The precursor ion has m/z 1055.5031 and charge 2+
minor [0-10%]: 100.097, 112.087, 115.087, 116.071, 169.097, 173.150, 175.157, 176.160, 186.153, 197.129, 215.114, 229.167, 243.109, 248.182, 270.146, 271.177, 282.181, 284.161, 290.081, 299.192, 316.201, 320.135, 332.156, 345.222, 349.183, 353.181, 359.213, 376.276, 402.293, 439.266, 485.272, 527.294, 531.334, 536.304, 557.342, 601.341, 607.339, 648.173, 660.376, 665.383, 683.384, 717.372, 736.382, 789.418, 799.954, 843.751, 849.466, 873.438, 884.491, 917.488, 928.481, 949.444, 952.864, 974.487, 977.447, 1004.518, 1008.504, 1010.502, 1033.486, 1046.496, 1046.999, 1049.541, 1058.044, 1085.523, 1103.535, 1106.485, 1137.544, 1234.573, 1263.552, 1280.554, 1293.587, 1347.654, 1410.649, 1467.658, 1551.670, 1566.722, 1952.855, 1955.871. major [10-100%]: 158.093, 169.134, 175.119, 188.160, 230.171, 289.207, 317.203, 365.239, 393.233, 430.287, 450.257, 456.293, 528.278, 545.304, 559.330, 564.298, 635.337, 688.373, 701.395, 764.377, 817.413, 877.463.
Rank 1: (+229.16)-SLEEEC(+57.02)ESSLC(+57.02)TPALR
Reliability: 0.99
Molecular formula: C83[13C]4H145N22[15N]O33S2; Precursor mass error: -0.2 ppm; Matched intensity: 43%; Bond coverage: 13 of 15; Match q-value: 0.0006; Precursor neutral mass: 2108.992 Da; Order taken from the database: P13-L15
Peak labels: imm(R-NH3) (112.09); y1-NH3 (158.09); y1 (175.12); whole tag (230.17); internal-TPA (270.15); y2-NH3 (271.18); internal-PAL (282.18); a1 (289.21); b1 (317.20); a2 (402.29); b2 (430.29); y4-NH3 (439.27); y4 (456.29); a3 (531.33); y5 (557.34); b3 (559.33); a4 (660.38); b4 (688.37); y6 (717.37); a5 (789.42); b5 (817.41); y8 (917.49); b6 (977.45); y9 (1004.52); p-H2O^2 (1046.50); p-NH3^2 (1047.00); b7 (1106.49); b9 (1280.55); y11 (1293.59); y13 (1551.67)

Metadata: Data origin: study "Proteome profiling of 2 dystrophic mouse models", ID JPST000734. The specimen is from Mus musculus. Sample details: strain: C57BL/6 background; material: tibialis anterior muscle; health: mixed: healthy and Duchenne muscular dystrophy models; multiplexed genotypes: wild type, mdx, mdx52 (3 mice each); fraction: IEF fraction 24. The digesting enzyme was trypsin. The instrument was Q Exactive, and the fragmentation method was HCD.